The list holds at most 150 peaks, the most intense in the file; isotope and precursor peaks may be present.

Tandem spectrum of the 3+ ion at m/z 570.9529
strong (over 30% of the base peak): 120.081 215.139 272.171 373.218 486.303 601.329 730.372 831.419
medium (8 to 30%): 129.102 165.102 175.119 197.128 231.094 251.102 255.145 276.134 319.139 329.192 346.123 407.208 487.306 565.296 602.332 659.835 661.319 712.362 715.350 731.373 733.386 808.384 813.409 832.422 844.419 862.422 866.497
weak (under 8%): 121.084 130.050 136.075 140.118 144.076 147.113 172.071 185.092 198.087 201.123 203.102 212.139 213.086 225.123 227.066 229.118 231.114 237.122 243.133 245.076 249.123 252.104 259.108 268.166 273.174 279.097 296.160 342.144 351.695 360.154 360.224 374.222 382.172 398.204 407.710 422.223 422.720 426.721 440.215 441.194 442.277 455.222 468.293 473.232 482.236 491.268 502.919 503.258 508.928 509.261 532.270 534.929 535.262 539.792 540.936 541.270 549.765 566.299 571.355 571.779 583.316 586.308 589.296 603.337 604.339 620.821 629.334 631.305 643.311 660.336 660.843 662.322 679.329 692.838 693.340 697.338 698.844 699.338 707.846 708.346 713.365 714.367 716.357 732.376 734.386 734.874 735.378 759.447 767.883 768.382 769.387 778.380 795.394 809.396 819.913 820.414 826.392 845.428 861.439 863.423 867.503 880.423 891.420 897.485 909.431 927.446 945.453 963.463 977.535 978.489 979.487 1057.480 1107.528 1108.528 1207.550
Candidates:
  ELAK[Hex]EFTEDLTPR - 90%
Elemental formula: C74H119N17O29 | Explained intensity: 60% | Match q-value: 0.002 | Observed mass: 1709.837 Da | Residues whose order the peaks leave open: E1-L2
Peak identities: 120.08 immonium F; 121.08 immonium F isotope; 175.12 y1; 201.12 int DL-CO; 215.14 a2; 225.12 b2-H2O; 227.07 int ED-H2O; 229.12 int DL; 231.11 int FT-H2O; 243.13 b2; 245.08 int ED; 249.12 int FT; 255.15 y2-NH3; 272.17 y2; 273.17 y2 isotope; 296.16 b3-H2O; 346.12 int TED; 373.22 y3; 374.22 y3 isotope; 407.21 y7-H2O^2+; 407.71 y7-H2O^2+ isotope; 468.29 y4-H2O; 482.24 b7-H2O^2+; 486.30 y4; 487.31 y4 isotope; 583.32 y5-H2O; 586.31 b4-H2O; 601.33 y5; 602.33 y5 isotope; 603.34 y5 2nd isotope; 699.34 y10^2+; 712.36 y6-H2O; 713.37 y6-H2O isotope; 714.37 y6-H2O 2nd isotope; 715.35 b5-H2O; 716.36 b5-H2O isotope; 730.37 y6; 731.37 y6 isotope; 732.38 y6 2nd isotope; 813.41 y7-H2O; 831.42 y7; 832.42 y7 isotope; 862.42 b6-H2O; 863.42 b6-H2O isotope; 880.42 b6; 963.46 b7-H2O; 978.49 y8; 979.49 y8 isotope; 1107.53 y9; 1108.53 y9 isotope

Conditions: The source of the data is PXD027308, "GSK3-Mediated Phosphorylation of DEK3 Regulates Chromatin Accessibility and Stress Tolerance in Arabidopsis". Origin (species): Arabidopsis thaliana. Experimental condition: material: seedling nuclei; time: 10 days old; genotype: DEK3-GFP wild type; treatment: GFP immunoprecipitation; extract: anti-GFP pull-down of cross-linked nuclear extract. Digestion: trypsin. Run on Q Exactive, fragmented with HCD.